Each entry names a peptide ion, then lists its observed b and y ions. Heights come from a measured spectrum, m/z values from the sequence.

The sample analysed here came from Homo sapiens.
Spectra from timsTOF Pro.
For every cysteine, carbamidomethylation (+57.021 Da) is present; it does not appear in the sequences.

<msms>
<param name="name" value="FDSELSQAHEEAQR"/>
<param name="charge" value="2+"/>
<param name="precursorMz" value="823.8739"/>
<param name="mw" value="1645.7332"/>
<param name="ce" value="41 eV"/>
<m_z>374.215 479.177 503.257 632.300 769.359 807.352 840.396 878.389 968.454 1055.486 1168.571 1273.533 1297.613</m_z>
<y>43 100 60 60 47 32 42 42 45 77 27 50 32</y>
<ion>"y3" "b4" "y4" "y5" "y6" "b7" "y7" "b8" "y8" "y9" "y10" "b11" "y11"</ion>
</msms>

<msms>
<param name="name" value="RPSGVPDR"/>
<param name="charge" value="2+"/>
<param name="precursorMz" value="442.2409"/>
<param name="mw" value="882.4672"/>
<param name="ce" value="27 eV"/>
<m_z>254.161 387.199 398.215 486.267 497.283 543.289 594.336 630.321 709.363 727.373</m_z>
<y>31 63 25 20 80 86 52 55 100 24</y>
<ion>"b2" "y3" "b4" "y4" "b5" "y5" "b6" "y6" "b7" "y7"</ion>
</msms>

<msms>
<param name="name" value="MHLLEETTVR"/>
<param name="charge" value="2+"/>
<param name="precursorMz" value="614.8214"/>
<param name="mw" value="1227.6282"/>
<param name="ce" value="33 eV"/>
<m_z>269.107 382.191 476.283 605.325 734.368 847.452 960.536 1097.595</m_z>
<y>43 46 38 28 12 100 65 24</y>
<ion>"b2" "b3" "y4" "y5" "y6" "y7" "y8" "y9"</ion>
</msms>

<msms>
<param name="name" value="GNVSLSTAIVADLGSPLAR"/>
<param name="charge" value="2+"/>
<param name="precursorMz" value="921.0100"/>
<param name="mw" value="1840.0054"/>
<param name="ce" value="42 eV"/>
<m_z>358.172 456.293 471.256 543.325 558.288 600.346 713.430 730.373 828.457 843.457 899.495 942.525 998.563 1111.647 1128.589 1182.684 1283.732 1370.764 1385.727</m_z>
<y>76 100 45 78 59 45 77 66 90 44 68 49 23 61 52 74 40 57 37</y>
<ion>"b4" "y4" "b5" "y5" "b6" "y6" "y7" "b8" "y8" "b9" "y9" "b10" "y10" "y11" "b12" "y12" "y13" "y14" "b15"</ion>
</msms>

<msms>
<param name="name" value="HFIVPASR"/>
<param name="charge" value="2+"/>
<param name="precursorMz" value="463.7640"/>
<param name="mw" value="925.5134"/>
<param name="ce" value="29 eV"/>
<m_z>285.135 398.219 430.241 497.287 529.309 642.393 789.462</m_z>
<y>42 43 50 41 16 100 98</y>
<ion>"b2" "b3" "y4" "b4" "y5" "y6" "y7"</ion>
</msms>

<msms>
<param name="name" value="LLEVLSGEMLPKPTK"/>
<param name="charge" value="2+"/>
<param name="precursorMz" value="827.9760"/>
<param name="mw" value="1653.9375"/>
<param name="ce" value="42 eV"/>
<m_z>345.213 356.218 455.286 473.308 568.370 570.361 655.403 683.445 814.486 841.467 943.528 972.507 1000.550 1087.582 1200.666 1299.734 1428.777</m_z>
<y>55 53 100 46 55 28 11 50 30 39 47 18 20 32 28 26 47</y>
<ion>"y3" "b3" "b4" "y4" "b5" "y5" "b6" "y6" "y7" "b8" "y8" "b9" "y9" "y10" "y11" "y12" "y13"</ion>
</msms>

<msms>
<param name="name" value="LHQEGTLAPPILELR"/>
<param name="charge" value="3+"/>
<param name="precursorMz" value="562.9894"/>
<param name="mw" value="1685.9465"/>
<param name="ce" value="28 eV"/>
<m_z>288.203 370.737 417.246 419.263 508.251 530.330 643.414 666.321 740.466 779.405 837.519 850.442 908.556 1021.640</m_z>
<y>42 75 44 71 5 46 45 88 56 59 85 100 37 38</y>
<ion>"y2" "y6^2+" "y3" "y7^2+" "b4" "y4" "y5" "b6" "y6" "b7" "y7" "b8" "y8" "y9"</ion>
</msms>

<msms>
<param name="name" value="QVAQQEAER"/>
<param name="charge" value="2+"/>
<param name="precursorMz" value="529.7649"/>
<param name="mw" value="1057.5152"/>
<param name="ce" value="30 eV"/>
<m_z>228.134 299.171 304.162 375.199 427.230 504.241 555.289 632.300 684.331 760.358 831.396 930.464</m_z>
<y>6 6 6 12 5 14 3 51 3 32 100 10</y>
<ion>"b2" "b3" "y2" "y3" "b4" "y4" "b5" "y5" "b6" "y6" "y7" "y8"</ion>
</msms>

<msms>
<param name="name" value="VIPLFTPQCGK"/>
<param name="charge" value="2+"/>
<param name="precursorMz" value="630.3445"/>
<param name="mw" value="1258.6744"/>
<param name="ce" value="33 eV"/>
<m_z>213.160 310.213 364.165 423.297 492.223 570.365 589.276 671.413 690.324 837.392 950.476 1047.529</m_z>
<y>3 4 17 4 6 2 100 2 80 63 36 36</y>
<ion>"b2" "b3" "y3" "b4" "y4" "b5" "y5" "b6" "y6" "y7" "y8" "y9"</ion>
</msms>

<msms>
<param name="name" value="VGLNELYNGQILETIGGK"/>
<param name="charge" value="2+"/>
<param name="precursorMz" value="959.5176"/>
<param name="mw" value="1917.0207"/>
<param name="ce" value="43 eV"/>
<m_z>204.134 261.156 270.181 374.240 384.224 475.287 513.267 604.330 626.351 717.414 789.414 830.498 903.457 958.557 960.479 1015.578 1088.537 1129.621 1201.621 1292.684 1314.705 1405.769 1443.748 1534.811 1544.796 1657.880</m_z>
<y>29 19 27 56 56 98 78 93 98 77 90 51 33 47 33 100 20 88 17 49 13 11 16 22 10 7</y>
<ion>"y2" "y3" "b3" "y4" "b4" "y5" "b5" "y6" "b6" "y7" "b7" "y8" "b8" "y9" "b9" "y10" "b10" "y11" "b11" "y12" "b12" "y13" "b13" "y14" "b14" "b15"</ion>
</msms>

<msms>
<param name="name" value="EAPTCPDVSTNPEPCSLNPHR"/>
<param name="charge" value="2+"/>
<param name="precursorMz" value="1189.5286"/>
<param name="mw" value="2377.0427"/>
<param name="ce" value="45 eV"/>
<m_z>409.231 559.218 636.358 723.390 771.298 870.366 980.473 1172.489 1320.611 1421.659</m_z>
<y>78 85 14 27 50 86 77 100 73 74</y>
<ion>"y3" "b5" "y5" "y6" "b7" "b8" "y8" "b11" "y11" "y12"</ion>
</msms>

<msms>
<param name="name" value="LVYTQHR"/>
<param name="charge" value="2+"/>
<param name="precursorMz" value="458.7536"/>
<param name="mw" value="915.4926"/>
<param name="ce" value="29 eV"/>
<m_z>376.223 440.236 541.284 704.347 803.416</m_z>
<y>39 44 4 100 40</y>
<ion>"b3" "y3" "y4" "y5" "y6"</ion>
</msms>